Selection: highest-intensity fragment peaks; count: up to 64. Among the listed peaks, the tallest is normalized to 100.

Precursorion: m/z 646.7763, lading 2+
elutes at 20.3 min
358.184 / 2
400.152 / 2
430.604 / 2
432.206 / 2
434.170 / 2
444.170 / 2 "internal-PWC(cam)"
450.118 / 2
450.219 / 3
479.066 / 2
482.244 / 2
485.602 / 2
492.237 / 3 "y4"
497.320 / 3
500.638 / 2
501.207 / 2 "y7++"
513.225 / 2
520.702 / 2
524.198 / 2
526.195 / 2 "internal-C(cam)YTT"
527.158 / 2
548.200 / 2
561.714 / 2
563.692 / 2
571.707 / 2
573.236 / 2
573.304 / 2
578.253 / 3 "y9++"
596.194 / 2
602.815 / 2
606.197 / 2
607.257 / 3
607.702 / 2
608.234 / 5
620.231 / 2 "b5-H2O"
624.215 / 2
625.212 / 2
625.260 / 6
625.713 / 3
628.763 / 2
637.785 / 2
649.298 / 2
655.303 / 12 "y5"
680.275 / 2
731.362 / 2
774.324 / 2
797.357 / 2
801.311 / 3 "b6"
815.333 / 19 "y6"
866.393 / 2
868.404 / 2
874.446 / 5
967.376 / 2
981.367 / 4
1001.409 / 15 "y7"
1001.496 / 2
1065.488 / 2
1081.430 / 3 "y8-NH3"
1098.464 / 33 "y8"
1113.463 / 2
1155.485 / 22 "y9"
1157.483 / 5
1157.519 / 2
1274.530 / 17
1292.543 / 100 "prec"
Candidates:
  HGPWC(cam)YTTDR 99%
Calculated mass: 1291.5404 Da
Share of listed intensity explained: 63%
Bonds covered: 6 of 9
Measured neutral mass: 1291.538 Da

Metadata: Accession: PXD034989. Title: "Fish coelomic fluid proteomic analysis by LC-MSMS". Cleavage enzyme: trypsin. The spectra were recorded on timsTOF Pro.